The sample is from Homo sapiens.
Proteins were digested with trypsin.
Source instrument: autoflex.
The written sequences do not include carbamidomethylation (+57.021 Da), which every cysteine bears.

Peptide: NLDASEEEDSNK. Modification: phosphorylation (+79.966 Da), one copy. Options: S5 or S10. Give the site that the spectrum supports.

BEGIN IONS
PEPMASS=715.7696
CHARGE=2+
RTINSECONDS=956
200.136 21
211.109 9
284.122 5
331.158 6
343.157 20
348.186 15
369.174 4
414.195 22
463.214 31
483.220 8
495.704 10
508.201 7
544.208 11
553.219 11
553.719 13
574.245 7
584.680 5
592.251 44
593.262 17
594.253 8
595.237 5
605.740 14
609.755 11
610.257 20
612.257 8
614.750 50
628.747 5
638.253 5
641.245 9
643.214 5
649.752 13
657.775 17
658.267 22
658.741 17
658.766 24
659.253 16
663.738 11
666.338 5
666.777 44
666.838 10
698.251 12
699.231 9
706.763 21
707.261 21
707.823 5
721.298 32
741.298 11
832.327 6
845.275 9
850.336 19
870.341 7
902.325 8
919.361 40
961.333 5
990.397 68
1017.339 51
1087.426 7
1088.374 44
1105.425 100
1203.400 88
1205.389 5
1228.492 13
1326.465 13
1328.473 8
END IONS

Putting the modification on S5 matches y4 at 463.214, y5 at 592.251 and y6 at 721.298; putting it on S10 does not. Answer: S5 (NLDAS(+79.97)EEEDSNK).

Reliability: 99%
Annotated peaks: 200.14 (a2), 211.11 (b2-NH3), 331.16 (y3-NH3), 343.16 (b3), 348.19 (y3), 414.20 (b4), 463.21 (y4), 483.22 (b5-H3PO4), 495.70 (y9-H3PO4^2), 553.22 (y10-H3PO4^2), 553.72 (y10-H3PO4^2 M+1), 574.25 (y5-H2O), 592.25 (y5), 609.76 (y11-H3PO4^2), 612.26 (b6-H3PO4), 658.74 (y11^2), 666.78 (p-H3PO4^2), 706.76 (p-H2O^2), 707.26 (p-NH3^2), 721.30 (y6), 741.30 (b7-H3PO4), 832.33 (y7-H2O), 850.34 (y7), 870.34 (b8-H3PO4), 919.36 (y8-H3PO4), 990.40 (y9-H3PO4), 1017.34 (y8), 1088.37 (y9), 1105.43 (y10-H3PO4), 1203.40 (y10)